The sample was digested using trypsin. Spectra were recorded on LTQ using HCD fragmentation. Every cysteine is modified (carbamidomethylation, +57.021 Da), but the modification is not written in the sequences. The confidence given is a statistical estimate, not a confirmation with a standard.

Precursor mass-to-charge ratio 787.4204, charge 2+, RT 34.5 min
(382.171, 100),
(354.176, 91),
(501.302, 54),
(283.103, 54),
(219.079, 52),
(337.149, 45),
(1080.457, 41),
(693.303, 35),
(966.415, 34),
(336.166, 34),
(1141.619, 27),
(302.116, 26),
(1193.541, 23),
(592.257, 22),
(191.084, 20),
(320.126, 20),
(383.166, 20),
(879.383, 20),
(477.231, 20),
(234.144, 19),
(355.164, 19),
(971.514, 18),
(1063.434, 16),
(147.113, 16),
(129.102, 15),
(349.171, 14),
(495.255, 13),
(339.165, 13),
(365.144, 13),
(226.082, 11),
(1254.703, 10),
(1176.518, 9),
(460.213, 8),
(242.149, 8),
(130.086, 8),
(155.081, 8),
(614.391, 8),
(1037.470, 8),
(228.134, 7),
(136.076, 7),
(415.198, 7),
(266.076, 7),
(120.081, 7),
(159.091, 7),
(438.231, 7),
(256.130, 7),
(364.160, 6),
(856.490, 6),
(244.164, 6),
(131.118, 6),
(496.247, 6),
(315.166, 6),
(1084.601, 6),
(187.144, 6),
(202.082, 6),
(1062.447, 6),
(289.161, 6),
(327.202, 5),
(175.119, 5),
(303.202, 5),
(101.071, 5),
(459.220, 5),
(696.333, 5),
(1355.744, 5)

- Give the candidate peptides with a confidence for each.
  M[Oxidation]ATLGIDNQLPTGVK
Confidence in the match: 99%

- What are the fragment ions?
  y1+ at 147.11 | y3+ at 303.20 | y5+ at 501.30 | y6+ at 614.39 | y8+ at 856.49 | y9+ at 971.51 | y10+ at 1084.60 | y11+ at 1141.62 | y12+ at 1254.70 | y13+ at 1355.74 | b2+ at 219.08 | b3+ at 320.13 | y1-H2O+ at 129.10 | y1-NH3+ at 130.09 | b2-CH4SO+ at 155.08 | b3-CH4SO+ at 256.13 | b3-H2O+ at 302.12 | b4-H2O+ at 415.20 | a2+ at 191.08 | imm(Q) at 101.07

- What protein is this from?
  Phytyl ester synthase 1, chloroplastic (PES1, Q9ZVN2), residues 262 to 276.

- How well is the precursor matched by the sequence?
  Expected m/z 787.4163; deviation +5.1 ppm.

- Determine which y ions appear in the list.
  y1, y3, y5, y6, y8, y9, y10, y11, y12 and y13.